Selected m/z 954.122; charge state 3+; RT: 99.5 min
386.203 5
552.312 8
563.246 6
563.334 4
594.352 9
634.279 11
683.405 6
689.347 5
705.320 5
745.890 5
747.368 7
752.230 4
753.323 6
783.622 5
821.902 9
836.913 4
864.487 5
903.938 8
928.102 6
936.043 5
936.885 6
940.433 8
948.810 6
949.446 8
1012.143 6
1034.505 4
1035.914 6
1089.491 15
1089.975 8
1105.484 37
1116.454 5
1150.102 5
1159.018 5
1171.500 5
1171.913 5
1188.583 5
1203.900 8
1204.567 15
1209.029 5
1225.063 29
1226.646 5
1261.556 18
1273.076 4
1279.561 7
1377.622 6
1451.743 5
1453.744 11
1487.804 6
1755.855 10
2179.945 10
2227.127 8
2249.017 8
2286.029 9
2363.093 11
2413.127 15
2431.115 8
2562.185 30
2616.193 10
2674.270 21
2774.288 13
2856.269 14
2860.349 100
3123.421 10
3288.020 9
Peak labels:
563.246	y5
634.279	y6 +A
747.368	y7 +L
1105.484	y10 +NED
1204.567	y11 +V
1261.556	y12 +G
753.323	y14²⁺ +D[Dehydrated]F
1089.491	y20²⁺
2249.017	y21 +A
1225.063	y23²⁺ +SL
2562.185	y24 +L
683.405	b7
2227.127	b21
2413.127	b23 +AD
2431.115	y23-H2O
1273.076	y24-NH3²⁺
594.352	b6-H2O
Peptide call: NALLSLAKGDRSED[Dehydrated]FGVNEDLADSDAR, probability 0.10; or NALLSLAKGD[Dehydrated]RSEDFGVNEDLADSDAR, probability 0.10; or NALLSLAKGDRSE[Dehydrated]DFGVNEDLADSDAR, probability 0.10; or NALLSLAKGDRS[Dehydrated]EDFGVNEDLADSDAR, probability 0.10

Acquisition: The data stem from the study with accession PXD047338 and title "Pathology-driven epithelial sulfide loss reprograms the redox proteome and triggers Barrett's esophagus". Origin (species): Homo sapiens. Biopsies lysed in HEN buffer with NBF-Cl; persulfidated proteins enriched (dimedone-based switch) or total proteome after methanol/chloroform precipitation; trypsin digestion, HLB desalting; nanoLC C18 gradient, timsTOF Pro 2 PASEF DDA; PEAKS Online. The proteins underwent trypsin digestion. The spectra were recorded on timsTOF Pro 2.